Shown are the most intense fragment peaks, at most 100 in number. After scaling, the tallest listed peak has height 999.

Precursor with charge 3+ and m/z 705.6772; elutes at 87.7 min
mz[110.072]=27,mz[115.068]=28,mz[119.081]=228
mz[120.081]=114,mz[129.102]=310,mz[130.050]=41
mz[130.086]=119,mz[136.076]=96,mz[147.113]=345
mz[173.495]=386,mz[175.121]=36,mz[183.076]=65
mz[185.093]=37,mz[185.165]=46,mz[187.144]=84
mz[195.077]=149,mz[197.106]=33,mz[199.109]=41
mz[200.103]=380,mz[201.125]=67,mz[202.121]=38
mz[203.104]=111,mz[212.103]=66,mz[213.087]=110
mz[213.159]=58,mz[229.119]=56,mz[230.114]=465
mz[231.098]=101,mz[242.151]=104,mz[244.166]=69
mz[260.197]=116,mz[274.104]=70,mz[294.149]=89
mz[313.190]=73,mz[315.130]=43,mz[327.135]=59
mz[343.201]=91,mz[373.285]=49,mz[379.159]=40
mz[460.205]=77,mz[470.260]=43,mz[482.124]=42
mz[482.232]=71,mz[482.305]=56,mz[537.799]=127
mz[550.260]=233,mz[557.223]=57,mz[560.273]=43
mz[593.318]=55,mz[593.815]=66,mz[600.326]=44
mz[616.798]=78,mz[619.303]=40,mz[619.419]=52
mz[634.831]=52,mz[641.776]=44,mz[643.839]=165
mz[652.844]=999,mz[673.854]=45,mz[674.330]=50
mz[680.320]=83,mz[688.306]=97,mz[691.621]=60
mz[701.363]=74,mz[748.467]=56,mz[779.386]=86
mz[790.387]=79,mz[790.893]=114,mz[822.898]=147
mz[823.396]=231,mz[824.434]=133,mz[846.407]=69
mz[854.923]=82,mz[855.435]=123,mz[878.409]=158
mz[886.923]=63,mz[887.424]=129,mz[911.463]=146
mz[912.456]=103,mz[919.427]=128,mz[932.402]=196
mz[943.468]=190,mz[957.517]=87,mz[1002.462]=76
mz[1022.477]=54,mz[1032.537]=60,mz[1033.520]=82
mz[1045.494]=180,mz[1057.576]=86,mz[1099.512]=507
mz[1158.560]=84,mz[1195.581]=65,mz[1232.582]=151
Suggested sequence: TQLQSFSQYIENRPEM(+15.99)K (99%)
Mods: oxidation on M16
Formula: C91H143N25O31S
Calculated mass: 2114.0103 Da
Precursor error: -0.2 ppm
Share of listed intensity explained: 33%
Observed mass: 2114.010 Da
Stretches of unproven order: T1-Q2, F6-Q8, Y9-I10, N12-P14
Assigned peaks: 120.081 is imm(F), 129.102 is y1-H2O, 130.086 is y1-NH3, 136.076 is imm(Y), 147.113 is y1, 202.121 is a2, 212.103 is y3 2+, 213.087 is b2-NH3, 230.114 is b2, 294.149 is y2, 343.201 is b3, 779.386 is y12 2+, 790.387 is y6, 790.893 is y13-CH4SO 2+, 822.898 is y13 2+, 823.396 is y13 2+ iso1, 854.923 is y14-CH4SO 2+, 855.435 is y7-CH4SO, 878.409 is y14-NH3 2+, 886.923 is y14 2+, 887.424 is y14 2+ iso1, 911.463 is y15-CH4SO 2+, 919.427 is y7, 943.468 is y15 2+, 1195.581 is y9
Looks chimeric with: AQIPEGDYLSYR, charge 2, m/z 706.35; its peaks: 175.121 is y1, 200.103 is b2, 313.190 is b3, 701.363 is y5, 1002.462 is y8, 1099.512 is y9

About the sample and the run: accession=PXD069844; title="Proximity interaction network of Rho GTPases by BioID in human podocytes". Sampled organism(s): Homo sapiens. Sample conditions: material: immortalized podocytes, streptavidin pulldown; treatment: BioID bait Rac1; genotype: nucleotide-free mutant. The proteins underwent trypsin digestion. Instrument of acquisition: Orbitrap Fusion.